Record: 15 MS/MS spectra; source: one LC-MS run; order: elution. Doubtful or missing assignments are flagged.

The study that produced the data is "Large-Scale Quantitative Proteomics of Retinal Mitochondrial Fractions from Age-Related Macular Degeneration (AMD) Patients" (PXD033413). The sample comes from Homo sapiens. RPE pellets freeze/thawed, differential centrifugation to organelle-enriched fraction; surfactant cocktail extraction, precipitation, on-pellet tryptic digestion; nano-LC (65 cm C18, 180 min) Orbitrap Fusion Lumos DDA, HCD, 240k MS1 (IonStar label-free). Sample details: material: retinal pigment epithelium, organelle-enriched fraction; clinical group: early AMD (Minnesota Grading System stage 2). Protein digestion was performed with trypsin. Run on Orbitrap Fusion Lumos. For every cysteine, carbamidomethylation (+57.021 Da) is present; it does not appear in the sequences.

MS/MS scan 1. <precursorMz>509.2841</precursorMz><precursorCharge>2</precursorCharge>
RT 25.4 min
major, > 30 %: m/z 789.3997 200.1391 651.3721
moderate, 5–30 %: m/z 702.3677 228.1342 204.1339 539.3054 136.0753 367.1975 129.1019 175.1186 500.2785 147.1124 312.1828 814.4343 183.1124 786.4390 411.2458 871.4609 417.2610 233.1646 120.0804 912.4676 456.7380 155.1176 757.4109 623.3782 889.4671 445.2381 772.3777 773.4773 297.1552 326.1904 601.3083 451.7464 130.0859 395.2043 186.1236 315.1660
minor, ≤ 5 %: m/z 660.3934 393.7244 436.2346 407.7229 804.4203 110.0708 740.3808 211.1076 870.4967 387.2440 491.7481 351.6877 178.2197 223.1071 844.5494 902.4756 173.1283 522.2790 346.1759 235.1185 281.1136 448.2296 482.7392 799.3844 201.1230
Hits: {"FLRPHYGK": "confident, 99%"}
Modifications: none
Chemical formula: C49H72N14O10
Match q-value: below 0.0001
Residues the ladder does not order: P4-H5
Peak annotations: 147.1124 y1, 204.1339 y2, 367.1975 y3, 601.3083 y5, 757.4109 y6, 870.4967 y7, 417.2610 b3, 651.3721 b5, 326.1904 b5(2+), 814.4343 b6, 407.7229 b6(2+), 871.4609 b7, 436.2346 b7(2+), 129.1019 y1-H2O, 130.0859 y1-NH3, 186.1236 y2-H2O, 740.3808 y6-NH3, 233.1646 a2, 623.3782 a5, 786.4390 a6, 500.2785 parent-H2O(2+), 110.0708 Imm-H, 120.0804 Imm-F, 136.0753 Imm-Y
Another precursor seems to contribute: NLSYQVHR (2+, m/z 508.77): 175.1186 y1, 228.1342 b2, 315.1660 b3, 411.2458 y3, 539.3054 y4, 702.3677 y5, 789.3997 y6

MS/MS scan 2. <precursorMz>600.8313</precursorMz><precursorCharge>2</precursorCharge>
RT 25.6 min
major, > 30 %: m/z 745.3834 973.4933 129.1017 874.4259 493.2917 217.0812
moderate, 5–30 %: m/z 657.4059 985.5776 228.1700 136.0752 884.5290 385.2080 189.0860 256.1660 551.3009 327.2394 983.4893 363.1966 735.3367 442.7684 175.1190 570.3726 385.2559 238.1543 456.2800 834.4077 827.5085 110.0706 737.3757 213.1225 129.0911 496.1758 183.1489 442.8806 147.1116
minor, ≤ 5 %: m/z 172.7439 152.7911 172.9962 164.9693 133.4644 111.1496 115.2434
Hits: {"VKVEPAVDTSR": "confident, 99%"}
Modifications: none
Chemical formula: C51H89N15O18
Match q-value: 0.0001
Residues the ladder does not order: P5-D8, T9-S10
Peak annotations: 175.1190 y1, 363.1966 y3, 745.3834 y7, 874.4259 y8, 973.4933 y9, 551.3009 y10(2+), 228.1700 b2, 327.2394 b3, 456.2800 b4, 189.0860 int. TS, 217.0812 int. DT

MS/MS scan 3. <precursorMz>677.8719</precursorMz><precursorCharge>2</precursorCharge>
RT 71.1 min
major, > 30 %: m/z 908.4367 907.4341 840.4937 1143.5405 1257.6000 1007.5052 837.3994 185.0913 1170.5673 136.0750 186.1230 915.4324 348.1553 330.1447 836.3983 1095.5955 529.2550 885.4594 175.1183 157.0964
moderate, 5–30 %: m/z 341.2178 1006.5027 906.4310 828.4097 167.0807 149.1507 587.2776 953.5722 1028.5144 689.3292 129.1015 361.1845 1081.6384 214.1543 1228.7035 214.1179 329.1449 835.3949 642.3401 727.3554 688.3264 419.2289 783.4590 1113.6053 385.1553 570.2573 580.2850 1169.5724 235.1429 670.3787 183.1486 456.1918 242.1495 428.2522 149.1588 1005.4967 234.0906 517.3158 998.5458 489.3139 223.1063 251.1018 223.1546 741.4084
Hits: {"QICAVILESPPK": "fairly confident, 90%"}
Modifications: only the fixed ones
Chemical formula: C60H103N15O18S
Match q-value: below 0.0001
Residues the ladder does not order: Q1-I2, A4-V5, L7-E8, P10-K12
Peak annotations: 341.2178 y3, 428.2522 y4, 670.3787 y6, 783.4590 y7, 953.5722 y9, 1113.6053 y10, 242.1495 b2, 129.1015 y1-H2O, 1095.5955 y10-H2O, 385.1553 b3-NH3, 456.1918 b4-NH3, 214.1543 a2
Another precursor seems to contribute: NVDLSTFYQNR (2+, m/z 678.83): 175.1183 y1, 214.1179 b2, 329.1449 b3, 580.2850 y4, 727.3554 y5, 915.4324 y7, 1028.5144 y8, 1143.5405 y9

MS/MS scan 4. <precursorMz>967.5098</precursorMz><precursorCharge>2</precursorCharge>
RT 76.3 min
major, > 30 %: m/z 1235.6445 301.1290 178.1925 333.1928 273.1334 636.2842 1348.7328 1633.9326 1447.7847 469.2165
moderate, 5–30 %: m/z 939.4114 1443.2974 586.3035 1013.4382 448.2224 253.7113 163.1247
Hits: {"HYSVVLPTVSHSGFLYK": "fairly confident, 90%"}
Modifications: none
Chemical formula: C92H136N22O24
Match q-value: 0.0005
Residues the ladder does not order: H1-Y2, S3-V4, P7-K17
Peak annotations: 1235.6445 y11, 1348.7328 y12, 1447.7847 y13, 301.1290 b2, 586.3035 b5, 469.2165 b4-H2O, 273.1334 a2

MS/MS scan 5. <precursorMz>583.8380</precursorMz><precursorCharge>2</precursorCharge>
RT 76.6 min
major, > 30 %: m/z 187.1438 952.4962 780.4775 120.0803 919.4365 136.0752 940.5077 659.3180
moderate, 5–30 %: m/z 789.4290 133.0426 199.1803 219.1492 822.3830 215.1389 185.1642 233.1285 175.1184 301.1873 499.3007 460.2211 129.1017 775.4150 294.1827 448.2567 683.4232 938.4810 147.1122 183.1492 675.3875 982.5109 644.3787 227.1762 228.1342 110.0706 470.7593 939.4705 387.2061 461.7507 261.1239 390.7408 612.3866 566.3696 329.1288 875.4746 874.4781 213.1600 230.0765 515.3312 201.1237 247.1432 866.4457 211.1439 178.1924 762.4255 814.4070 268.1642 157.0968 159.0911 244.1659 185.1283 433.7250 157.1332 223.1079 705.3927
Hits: {"LICPAILNPR": "confident, 99%"}
Modifications: only the fixed ones
Chemical formula: C52H91N15O13S
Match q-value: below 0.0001
Residues the ladder does not order: L7-P9
Peak annotations: 175.1184 y1, 499.3007 y4, 612.3866 y5, 683.4232 y6, 780.4775 y7, 390.7408 y7(2+), 940.5077 y8, 470.7593 y8(2+), 227.1762 b2, 387.2061 b3, 199.1803 a2, 329.1288 int. CPA, 133.0426 Imm-C(cam)
Another precursor seems to contribute: TLYNNLFGPK (2+, m/z 583.81): 147.1122 y1, 215.1389 b2, 244.1659 y2, 301.1873 y3, 448.2567 y4, 675.3875 y6, 789.4290 y7, 866.4457 b7, 952.4962 y8

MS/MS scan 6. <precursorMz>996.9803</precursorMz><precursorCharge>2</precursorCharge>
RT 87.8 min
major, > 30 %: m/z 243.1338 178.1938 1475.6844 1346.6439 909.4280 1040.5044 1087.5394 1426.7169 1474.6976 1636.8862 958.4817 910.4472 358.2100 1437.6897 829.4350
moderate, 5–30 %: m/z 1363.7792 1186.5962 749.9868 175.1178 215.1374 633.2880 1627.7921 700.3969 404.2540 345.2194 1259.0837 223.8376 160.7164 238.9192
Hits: {"LELYGACVEEEGALTGGPK": "confident, 99%"}
Modifications: only the fixed ones
Chemical formula: C86H137N21O31S
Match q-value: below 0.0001
Residues the ladder does not order: L1-E2, L3-Y4, G5-A6, G12-T15, G16-K19
Peak annotations: 358.2100 y4, 700.3969 y8, 829.4350 y9, 958.4817 y10, 1087.5394 y11, 1186.5962 y12, 1346.6439 y13, 1474.6976 y15, 243.1338 b2, 215.1374 a2

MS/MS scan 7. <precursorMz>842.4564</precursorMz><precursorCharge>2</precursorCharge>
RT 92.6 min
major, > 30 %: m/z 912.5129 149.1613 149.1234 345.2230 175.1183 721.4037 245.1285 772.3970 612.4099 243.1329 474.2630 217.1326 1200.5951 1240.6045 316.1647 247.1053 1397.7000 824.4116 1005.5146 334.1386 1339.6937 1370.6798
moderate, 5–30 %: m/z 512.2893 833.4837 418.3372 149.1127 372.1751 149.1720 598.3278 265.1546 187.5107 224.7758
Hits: {"LEEMLRPLVEEGLR": "fairly confident, 90%"}
Modifications: none
Chemical formula: C73H126N20O23S
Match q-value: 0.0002
Residues the ladder does not order: L1-E2, M4-R6, P7-E10, G12-L13
Peak annotations: 175.1183 y1, 345.2230 y3, 474.2630 y4, 912.5129 y8, 243.1329 b2, 372.1751 b3, 772.3970 b6, 1339.6937 b11

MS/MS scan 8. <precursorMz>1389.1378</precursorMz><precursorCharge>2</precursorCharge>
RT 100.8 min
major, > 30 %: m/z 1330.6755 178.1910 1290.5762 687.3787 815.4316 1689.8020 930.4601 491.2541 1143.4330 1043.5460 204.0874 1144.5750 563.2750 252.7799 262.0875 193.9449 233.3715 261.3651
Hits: {"LADNTDDETLTEEWTLDQPVSQTR": "fairly confident, 90%"}
Modifications: none
Chemical formula: C116H181N31O48
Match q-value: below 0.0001
Residues the ladder does not order: L1-L10, T11-E13, P19-V20, S21-R24
Peak annotations: 491.2541 y4, 687.3787 y6, 815.4316 y7, 930.4601 y8, 1043.5460 y9, 1144.5750 y10, 1330.6755 y11, 1689.8020 y14

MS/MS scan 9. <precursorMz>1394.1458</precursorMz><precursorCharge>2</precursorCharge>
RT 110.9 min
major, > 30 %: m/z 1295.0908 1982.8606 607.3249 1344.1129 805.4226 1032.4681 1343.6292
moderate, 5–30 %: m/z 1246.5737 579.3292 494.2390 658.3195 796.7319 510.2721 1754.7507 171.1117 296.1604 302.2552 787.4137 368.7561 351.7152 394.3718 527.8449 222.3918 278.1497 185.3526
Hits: {"TPPPPAMIPMGPAYNGYPGGYPGDVDR": "fairly confident, 90%"}
Modifications: none
Chemical formula: C126H183N31O37S2
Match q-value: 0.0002
Residues the ladder does not order: P4-I8, P9-M10, G11-Y17, P18-Y21, P22-R27
Peak annotations: 658.3195 y6, 1032.4681 y10, 1754.7507 y17, 1982.8606 y19, 1246.5737 y24(2+), 1295.0908 y25(2+), 1343.6292 y26(2+), 296.1604 b3, 805.4226 b8, 278.1497 b3-H2O, 787.4137 b8-H2O, 171.1117 a2, 494.2390 int. PPPAM, 510.2721 int. PPAMI, 607.3249 int. PPPAMI

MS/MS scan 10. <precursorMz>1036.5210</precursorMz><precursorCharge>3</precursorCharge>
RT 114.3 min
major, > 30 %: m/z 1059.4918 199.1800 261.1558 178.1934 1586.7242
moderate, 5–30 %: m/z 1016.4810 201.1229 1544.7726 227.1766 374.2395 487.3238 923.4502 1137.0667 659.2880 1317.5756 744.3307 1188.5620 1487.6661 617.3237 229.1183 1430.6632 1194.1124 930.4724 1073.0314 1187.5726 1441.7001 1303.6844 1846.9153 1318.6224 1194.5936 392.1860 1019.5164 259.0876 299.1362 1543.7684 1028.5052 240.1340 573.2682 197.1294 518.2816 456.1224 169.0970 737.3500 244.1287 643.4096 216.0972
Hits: {"LLTGSSYLQLWSNTNLEKPTEDENLNK": "fairly confident, 90%"}
Modifications: none
Chemical formula: C136H215N35O48
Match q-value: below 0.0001
Residues the ladder does not order: T3-S5, S6-L8, S12-T14, N15-E17, P19-D22, E23-N24, N26-K27
Peak annotations: 261.1558 y2, 374.2395 y3, 617.3237 y5, 1059.4918 y9, 1187.5726 y10, 1543.7684 y13, 923.4502 y16(2+), 1016.4810 y17(2+), 1073.0314 y18(2+), 1137.0667 y19(2+), 1318.6224 y22(2+), 227.1766 b2, 244.1287 y2-NH3, 199.1800 a2, 216.0972 int. NT, 1544.7726 y13 iso1

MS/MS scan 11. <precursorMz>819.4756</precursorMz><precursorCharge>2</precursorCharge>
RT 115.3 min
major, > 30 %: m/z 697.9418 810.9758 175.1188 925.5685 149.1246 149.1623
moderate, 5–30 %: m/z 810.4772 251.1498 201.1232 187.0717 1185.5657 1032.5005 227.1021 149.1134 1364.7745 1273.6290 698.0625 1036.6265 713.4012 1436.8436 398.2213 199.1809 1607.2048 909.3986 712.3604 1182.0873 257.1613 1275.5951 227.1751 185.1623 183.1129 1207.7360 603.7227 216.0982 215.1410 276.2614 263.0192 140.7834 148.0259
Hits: {"QDLSLRPLIWAAVR": "fairly confident, 90%"}
Modifications: none
Chemical formula: C75H124N22O19
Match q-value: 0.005
Residues the ladder does not order: Q1-D2, L3-R6, P7-I9, W10-A12
Peak annotations: 175.1188 y1, 925.5685 y8, 697.9418 y12(2+), 713.4012 b6, 1036.6265 b9, 1364.7745 b12, 257.1613 y2-NH3, 216.0982 a2, 810.4772 parent-H2O(2+), 810.9758 parent-NH3(2+), 183.1129 int. LS-H2O, 199.1809 int. LI-CO, 201.1232 int. LS, 227.1751 int. LI

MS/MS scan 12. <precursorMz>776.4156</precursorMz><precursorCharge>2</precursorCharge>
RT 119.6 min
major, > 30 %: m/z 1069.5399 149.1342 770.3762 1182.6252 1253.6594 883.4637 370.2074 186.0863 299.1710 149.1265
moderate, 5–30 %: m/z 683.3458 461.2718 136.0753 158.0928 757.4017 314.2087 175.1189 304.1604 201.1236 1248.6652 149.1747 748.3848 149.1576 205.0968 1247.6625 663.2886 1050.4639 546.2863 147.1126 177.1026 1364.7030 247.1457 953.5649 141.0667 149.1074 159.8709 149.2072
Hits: {"NALALWLSHLEER": "confident, 99%"}
Modifications: none
Chemical formula: C70H110N20O20
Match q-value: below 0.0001
Residues the ladder does not order: N1-A2, L10-E11
Peak annotations: 175.1189 y1, 304.1604 y2, 546.2863 y4, 683.3458 y5, 770.3762 y6, 883.4637 y7, 1069.5399 y8, 1182.6252 y9, 1253.6594 y10, 186.0863 b2, 299.1710 b3, 370.2074 b4, 1248.6652 b11, 158.0928 a2, 201.1236 int. LS

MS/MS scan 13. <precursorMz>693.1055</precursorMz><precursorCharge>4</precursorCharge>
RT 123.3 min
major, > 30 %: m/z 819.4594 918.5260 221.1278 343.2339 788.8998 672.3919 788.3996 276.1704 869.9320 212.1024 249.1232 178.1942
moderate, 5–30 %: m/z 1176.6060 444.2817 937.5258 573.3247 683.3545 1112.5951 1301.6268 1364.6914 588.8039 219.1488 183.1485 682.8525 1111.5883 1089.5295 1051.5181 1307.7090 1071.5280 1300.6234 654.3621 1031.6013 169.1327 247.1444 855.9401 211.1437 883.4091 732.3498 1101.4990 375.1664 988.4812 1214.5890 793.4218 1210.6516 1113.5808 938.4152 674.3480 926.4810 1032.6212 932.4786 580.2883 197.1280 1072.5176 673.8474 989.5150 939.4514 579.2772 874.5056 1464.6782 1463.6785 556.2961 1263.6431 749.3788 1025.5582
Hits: {"TFYPFAGHDLAELPVSSPLCHAVLK": "tentative, 60%"}
Peak annotations: 937.5258 y8, 1111.5883 y10, 556.2961 y10(2+), 1210.6516 y11, 1307.7090 y12, 654.3621 y12(2+), 249.1232 b2, 221.1278 a2, 1112.5951 y10 iso1
Another precursor seems to contribute: FKPSYVHSFGLTPNYIVFVETPVK (4+, m/z 693.12): 276.1704 b2, 343.2339 y3, 444.2817 y4, 573.3247 y5, 672.3919 y6, 819.4594 y7, 918.5260 y8, 1263.6431 b11, 1364.6914 b12

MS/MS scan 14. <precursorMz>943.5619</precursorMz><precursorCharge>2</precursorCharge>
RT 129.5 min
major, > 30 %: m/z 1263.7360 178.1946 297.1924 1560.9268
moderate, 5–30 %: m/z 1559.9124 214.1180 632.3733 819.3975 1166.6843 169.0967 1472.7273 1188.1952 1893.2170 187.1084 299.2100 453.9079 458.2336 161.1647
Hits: {"AAALPAKPPNLDAALALLR": "tentative, 60%"}
Peak annotations: 1166.6843 y11, 1263.7360 y12, 632.3733 y12(2+), 1559.9124 y15, 214.1180 b3, 169.0967 int. PA, 297.1924 int. PAK, 1560.9268 y15 iso1

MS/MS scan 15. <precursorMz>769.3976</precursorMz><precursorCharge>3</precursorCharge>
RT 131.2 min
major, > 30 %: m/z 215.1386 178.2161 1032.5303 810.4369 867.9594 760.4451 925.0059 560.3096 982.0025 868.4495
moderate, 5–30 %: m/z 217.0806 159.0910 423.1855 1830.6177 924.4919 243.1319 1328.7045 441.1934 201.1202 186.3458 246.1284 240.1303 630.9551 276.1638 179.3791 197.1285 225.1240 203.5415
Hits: {"ELTDLDYRPIAMQSLWNIK": "fairly confident, 90%"}
Modifications: none
Chemical formula: C104H164N26O31S
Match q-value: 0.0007
Residues the ladder does not order: E1-L2, Y7-Q13, S14-L15, W16-K19
Peak annotations: 560.3096 y4, 760.4451 y6, 810.4369 y13(2+), 867.9594 y14(2+), 924.4919 y15(2+), 982.0025 y16(2+), 1032.5303 y17(2+), 243.1319 b2, 225.1240 b2-H2O, 441.1934 b4-H2O, 215.1386 a2, 217.0806 int. TD, 159.0910 Imm-W